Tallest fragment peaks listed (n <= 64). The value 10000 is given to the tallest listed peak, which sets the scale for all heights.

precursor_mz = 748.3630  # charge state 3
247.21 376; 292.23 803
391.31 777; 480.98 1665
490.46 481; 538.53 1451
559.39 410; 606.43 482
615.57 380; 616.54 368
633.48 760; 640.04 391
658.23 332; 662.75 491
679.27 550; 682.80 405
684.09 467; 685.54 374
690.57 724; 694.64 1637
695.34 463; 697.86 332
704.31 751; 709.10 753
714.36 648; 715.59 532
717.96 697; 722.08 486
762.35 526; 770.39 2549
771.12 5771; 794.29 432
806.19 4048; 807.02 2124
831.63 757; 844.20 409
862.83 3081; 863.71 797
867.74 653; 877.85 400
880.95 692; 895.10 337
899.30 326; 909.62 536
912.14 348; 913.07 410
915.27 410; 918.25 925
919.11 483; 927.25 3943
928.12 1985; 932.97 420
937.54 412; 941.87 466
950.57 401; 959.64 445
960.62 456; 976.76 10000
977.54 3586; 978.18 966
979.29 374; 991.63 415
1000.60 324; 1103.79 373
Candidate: YKVELAGYEDDEGGARAMLR
Estimated confidence: 99%
Modified residues: none
Molecular formula: C96H151N27O33S
Precursor error: -0.7 ppm
Explained intensity: 48%
Backbone bonds with an ion: 11 of 19
Fragment annotation:
y4: 490.46
y8: 831.63
y9 +E: 960.62
y9^2: 480.98
y10^2 +D: 538.53
y14^2: 770.39
y15^2 +A: 806.19
y16^2 +L: 862.83
y17^2 +E: 927.25
y18^2 +V: 976.76
b2 +YK: 292.23
b3 +V: 391.31
b6 +ELA: 704.31
b17^2: 913.07
b18^2 +M: 978.18
y17-H2O^2: 918.25

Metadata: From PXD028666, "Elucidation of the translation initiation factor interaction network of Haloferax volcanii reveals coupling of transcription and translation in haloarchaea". Taxon: Haloferax volcanii. Peptides were produced with trypsin as the protease. Instrument used: LTQ Orbitrap Velos. Fragmentation used: CID. The fragment scans are low resolution (about ±0.5 m/z).